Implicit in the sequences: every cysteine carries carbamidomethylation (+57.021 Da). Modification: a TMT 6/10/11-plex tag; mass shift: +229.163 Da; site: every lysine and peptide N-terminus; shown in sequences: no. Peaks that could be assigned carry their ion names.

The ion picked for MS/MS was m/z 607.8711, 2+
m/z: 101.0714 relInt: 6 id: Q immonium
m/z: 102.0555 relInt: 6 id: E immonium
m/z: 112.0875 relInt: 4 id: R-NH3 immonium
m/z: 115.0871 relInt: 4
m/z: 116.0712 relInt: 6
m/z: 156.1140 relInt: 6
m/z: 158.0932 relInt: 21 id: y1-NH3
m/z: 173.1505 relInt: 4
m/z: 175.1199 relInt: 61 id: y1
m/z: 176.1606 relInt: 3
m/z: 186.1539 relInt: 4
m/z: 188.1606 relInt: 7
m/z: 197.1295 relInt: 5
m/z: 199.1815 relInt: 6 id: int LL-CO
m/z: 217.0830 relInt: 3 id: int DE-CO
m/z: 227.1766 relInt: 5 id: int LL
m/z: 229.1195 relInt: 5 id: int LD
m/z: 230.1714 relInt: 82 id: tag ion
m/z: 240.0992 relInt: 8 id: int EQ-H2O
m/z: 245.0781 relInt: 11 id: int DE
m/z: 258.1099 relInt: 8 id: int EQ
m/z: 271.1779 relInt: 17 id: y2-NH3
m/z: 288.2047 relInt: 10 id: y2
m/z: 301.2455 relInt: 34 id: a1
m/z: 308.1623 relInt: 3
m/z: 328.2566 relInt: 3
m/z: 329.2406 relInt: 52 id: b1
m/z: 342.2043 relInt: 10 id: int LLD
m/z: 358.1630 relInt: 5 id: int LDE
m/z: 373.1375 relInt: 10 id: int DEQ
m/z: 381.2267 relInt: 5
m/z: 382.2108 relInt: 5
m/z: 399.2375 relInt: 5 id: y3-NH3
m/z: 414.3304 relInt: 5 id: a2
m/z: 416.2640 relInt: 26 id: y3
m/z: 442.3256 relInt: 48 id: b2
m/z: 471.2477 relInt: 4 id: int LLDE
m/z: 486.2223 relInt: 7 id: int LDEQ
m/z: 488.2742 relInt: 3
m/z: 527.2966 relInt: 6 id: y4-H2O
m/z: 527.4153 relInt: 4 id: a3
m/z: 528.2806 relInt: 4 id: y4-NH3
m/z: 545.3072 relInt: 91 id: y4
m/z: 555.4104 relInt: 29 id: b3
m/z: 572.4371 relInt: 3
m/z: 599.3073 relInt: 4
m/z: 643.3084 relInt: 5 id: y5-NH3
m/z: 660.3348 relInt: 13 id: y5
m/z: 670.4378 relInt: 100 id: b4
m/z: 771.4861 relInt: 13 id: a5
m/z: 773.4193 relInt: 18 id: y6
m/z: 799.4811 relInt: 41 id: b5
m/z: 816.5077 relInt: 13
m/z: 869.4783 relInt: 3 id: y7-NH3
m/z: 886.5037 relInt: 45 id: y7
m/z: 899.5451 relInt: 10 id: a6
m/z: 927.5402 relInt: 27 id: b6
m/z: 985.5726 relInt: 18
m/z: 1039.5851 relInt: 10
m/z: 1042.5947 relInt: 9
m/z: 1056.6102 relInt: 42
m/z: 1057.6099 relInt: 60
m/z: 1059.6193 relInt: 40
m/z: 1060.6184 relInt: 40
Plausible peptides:
1. VLLDEQLR | very high
Mods: only the fixed ones; Elemental formula: C51[13C]4H96N13[15N]O16; Mass error: +3.6 ppm; Share of listed intensity explained: 74%; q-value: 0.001; Observed mass: 1213.728 Da; Residues whose order the peaks leave open: none

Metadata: In terms of species, the sample is from Desulfitobacterium hafniense DCB-2. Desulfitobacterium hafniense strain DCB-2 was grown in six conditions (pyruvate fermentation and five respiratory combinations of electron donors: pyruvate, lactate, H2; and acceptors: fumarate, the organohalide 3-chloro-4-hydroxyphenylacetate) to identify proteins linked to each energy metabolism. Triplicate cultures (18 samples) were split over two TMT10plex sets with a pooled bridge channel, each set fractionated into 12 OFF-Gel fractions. Recorded for this sample: strain: DCB-2; material: cells; extract: OFF-Gel peptide fraction; fraction: 01. Enzyme used for proteolysis: trypsin. Instrument: Orbitrap Fusion Lumos; fragmentation: HCD.